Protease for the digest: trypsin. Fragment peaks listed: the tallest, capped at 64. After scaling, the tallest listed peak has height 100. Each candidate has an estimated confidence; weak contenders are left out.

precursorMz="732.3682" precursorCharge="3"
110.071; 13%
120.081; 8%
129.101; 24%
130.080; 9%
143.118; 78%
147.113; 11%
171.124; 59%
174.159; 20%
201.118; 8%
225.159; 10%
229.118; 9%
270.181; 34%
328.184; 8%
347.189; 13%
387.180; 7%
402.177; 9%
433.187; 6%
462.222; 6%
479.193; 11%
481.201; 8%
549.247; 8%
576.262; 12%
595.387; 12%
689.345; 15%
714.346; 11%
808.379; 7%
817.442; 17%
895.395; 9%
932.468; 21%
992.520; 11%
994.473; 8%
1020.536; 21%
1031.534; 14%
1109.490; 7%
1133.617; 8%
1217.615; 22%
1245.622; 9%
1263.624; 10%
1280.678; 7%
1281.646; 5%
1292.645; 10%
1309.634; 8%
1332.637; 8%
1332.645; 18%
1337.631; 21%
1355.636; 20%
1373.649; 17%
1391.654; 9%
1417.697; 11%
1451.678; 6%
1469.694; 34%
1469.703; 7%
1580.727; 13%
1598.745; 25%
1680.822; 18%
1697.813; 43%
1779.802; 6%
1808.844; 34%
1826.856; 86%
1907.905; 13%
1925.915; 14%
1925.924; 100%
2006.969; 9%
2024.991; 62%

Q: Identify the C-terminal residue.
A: Lysine, symbol K.

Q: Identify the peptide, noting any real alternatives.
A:
1. GIVVEVEHDWVDKLNDAEK (99%)

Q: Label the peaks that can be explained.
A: 147.113 y1+, 347.189 y3+, 462.222 y4+, 576.262 y5+, 689.345 y6+, 817.442 y7+, 932.468 y8+, 1031.534 y9+, 1217.615 y10+, 1332.645 y11+, 1469.703 y12+, 1598.745 y13+, 1697.813 y14+, 1826.856 y15+, 1925.924 y16+, 2024.991 y17+, 270.181 b3+, 129.101 y1-H2O+, 1580.727 y13-H2O+, 1808.844 y15-H2O+, 1907.905 y16-H2O+, 2006.969 y17-H2O+, 1245.622 b11-H2O+, 143.118 a2+, 229.118 int. VE, 328.184 int. VVE, 481.201 int. VEHD, 110.071 imm(H)

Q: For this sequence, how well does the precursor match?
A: With a calculated m/z of 732.3708, the error comes to -3.6 ppm.